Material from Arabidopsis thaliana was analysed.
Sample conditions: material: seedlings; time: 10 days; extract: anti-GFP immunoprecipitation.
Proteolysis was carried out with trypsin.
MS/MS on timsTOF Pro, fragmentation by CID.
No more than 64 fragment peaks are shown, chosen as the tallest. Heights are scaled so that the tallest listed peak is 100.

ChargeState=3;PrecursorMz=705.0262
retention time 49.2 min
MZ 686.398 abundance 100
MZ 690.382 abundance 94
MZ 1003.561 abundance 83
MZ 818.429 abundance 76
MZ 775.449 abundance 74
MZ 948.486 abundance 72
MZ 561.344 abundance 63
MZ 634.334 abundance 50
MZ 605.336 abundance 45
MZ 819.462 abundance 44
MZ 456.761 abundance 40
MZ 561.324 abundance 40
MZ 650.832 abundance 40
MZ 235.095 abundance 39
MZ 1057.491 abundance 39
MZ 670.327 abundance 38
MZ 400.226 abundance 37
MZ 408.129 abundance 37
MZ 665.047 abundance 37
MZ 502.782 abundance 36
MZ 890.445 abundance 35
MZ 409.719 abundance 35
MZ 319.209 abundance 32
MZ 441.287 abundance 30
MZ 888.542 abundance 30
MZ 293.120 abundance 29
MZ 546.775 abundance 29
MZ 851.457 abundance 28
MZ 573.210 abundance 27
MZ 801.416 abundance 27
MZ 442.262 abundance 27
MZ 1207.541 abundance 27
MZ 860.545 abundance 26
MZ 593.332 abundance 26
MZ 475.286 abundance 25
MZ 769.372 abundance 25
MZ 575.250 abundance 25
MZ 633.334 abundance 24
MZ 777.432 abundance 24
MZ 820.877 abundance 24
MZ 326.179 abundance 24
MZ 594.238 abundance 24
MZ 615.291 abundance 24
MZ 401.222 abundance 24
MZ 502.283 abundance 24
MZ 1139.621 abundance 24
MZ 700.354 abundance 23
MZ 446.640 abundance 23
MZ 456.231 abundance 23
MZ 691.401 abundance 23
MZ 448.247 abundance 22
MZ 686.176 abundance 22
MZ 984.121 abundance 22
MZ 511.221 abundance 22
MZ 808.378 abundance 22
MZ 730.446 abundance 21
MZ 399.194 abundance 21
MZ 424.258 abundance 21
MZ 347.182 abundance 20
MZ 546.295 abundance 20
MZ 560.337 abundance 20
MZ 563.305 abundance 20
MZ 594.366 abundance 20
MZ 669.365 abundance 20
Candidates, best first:
#1 EKLAYVALDYEQELETAK (prob. 90%)
PTMs: none; Chemical formula: C95H149N21O33; Calculated mass: 2112.0627 Da; Mass error: -2.8 ppm; Intensity explained: 38%; Bonds covered: 10 of 17; Precursor neutral mass: 2112.057 Da; Order taken from the database: E1-A4, V6-A7, Y10-E11, E15-T16, A17-K18
Peak identities: 448.25: y4 | 561.32: y5 | 690.38: y6 | 818.43: y7 | 409.72: y7^2 | 442.26: b4 | 605.34: b5 | 775.45: b7 | 888.54: b8 | 1003.56: b9 | 502.28: b9^2 | 948.49: b16^2 | 801.42: y7-NH3 | 546.78: y9-H2O^2 | 1207.54: y10-H2O | 424.26: b4-H2O | 686.40: b6-H2O